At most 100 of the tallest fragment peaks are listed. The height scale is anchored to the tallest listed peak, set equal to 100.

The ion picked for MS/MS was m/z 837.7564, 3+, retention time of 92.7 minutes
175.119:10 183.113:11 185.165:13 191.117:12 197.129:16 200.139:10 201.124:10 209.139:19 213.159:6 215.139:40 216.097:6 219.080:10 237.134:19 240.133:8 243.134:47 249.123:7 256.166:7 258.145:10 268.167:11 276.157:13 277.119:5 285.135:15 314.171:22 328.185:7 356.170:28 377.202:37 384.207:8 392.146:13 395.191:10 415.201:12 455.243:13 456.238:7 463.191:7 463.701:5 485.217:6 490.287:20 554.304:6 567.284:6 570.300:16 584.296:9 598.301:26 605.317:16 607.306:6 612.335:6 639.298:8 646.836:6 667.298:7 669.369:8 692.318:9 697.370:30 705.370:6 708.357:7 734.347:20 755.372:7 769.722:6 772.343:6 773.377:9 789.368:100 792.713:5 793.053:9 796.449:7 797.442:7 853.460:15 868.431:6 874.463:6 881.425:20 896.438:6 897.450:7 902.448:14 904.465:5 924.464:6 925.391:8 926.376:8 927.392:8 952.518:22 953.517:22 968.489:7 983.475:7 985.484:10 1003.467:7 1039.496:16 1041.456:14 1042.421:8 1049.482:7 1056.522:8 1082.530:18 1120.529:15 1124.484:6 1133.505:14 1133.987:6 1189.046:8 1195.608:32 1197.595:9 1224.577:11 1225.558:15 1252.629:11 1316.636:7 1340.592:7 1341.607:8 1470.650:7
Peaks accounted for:
y1 +R: 175.119
y6: 692.318
y7 +P: 789.368
y7^2: 395.191
y8 +I: 902.448
y9 +M[+15.9949]: 1049.482
y10 +A: 1120.529
y12 +PV: 1316.636
b2 +VL: 213.159
b3 +D: 328.185
b8: 897.450
b9 +A: 968.489
b10 +N: 1082.530
b11 +L: 1195.608
b11^2: 598.301
b12^2 +P: 646.836
y7-NH3: 772.343
y9-CH4SO: 985.484
y10-CH4SO: 1056.522
y22-H2O^2: 1197.595
b5-H2O: 570.300
a2: 185.165
PVA internal: 268.167
PVAM[+15.9949] internal: 415.201
IPNC[+57.0215] internal: 485.217
What it could be:
- VLDYPTHAANLPVAM[+15.9949]IPNC[+57.0215]AATR [0.99]
Precursor error: +2.5 ppm | Intensity explained: 29% | Cleavages seen: 13 of 22 | Protein's organism: Cupriavidus metallidurans | Observed mass: 2510.247 Da | Residues the ladder does not order: V1-L2, Y4-A8, N18-T22

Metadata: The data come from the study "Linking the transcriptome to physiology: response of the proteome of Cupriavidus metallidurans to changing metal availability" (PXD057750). Species sampled: Cupriavidus metallidurans CH34. Conditions of this sample: medium: Tris-buffered mineral salt medium with sodium gluconate. The peptides result from digestion with trypsin. MS/MS on Orbitrap Exploris 480, fragmentation by HCD.